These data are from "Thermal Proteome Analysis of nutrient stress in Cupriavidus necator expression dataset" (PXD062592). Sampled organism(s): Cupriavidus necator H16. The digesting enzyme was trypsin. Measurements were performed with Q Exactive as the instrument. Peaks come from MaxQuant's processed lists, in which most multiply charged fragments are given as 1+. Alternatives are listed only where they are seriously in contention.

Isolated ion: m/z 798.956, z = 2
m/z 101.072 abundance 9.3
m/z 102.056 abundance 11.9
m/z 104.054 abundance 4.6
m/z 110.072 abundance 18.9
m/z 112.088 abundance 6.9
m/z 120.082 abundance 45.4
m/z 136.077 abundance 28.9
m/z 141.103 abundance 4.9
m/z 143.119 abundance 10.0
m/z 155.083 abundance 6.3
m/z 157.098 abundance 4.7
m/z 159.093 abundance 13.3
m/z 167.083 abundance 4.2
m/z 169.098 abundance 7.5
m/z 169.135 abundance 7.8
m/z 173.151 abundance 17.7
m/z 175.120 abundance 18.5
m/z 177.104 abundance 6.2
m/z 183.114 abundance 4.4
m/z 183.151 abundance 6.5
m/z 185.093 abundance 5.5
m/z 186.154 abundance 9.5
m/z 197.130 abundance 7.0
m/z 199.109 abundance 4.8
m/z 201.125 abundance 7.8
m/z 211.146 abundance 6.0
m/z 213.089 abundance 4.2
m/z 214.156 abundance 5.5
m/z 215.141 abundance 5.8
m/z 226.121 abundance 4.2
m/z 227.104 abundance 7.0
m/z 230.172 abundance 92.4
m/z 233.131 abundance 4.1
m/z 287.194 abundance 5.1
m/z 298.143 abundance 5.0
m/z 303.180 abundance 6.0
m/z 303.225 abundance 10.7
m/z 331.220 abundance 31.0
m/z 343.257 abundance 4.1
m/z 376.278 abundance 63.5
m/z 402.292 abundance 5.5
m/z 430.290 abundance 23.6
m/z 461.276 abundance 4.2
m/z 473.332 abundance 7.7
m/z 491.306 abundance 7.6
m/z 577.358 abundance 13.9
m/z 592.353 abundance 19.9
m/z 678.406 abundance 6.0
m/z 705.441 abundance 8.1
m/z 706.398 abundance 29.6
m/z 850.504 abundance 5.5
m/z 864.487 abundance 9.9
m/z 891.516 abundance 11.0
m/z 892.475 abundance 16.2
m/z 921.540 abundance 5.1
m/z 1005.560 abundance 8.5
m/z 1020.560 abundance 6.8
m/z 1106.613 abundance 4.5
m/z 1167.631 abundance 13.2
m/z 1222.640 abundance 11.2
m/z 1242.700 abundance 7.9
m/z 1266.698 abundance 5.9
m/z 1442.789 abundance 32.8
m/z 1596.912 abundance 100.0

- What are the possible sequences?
  (+229.16)-TVFEWITDK(+229.16)
Reliability: confident, 99%

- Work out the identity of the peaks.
  376.278 y1; 491.306 y2; 592.353 y3; 705.441 y4; 891.516 y5; 1020.560 y6; 1167.631 y7; 1266.698 y8; 331.220 b1; 430.290 b2; 577.358 b3; 706.398 b4; 892.475 b5; 1005.560 b6; 1106.613 b7; 303.225 a1; 402.292 a2; 678.406 a4; 864.487 a5; 1596.912 precursor; 102.056 Imm-E; 120.082 Imm-F; 159.093 Imm-W; 230.172 tag ion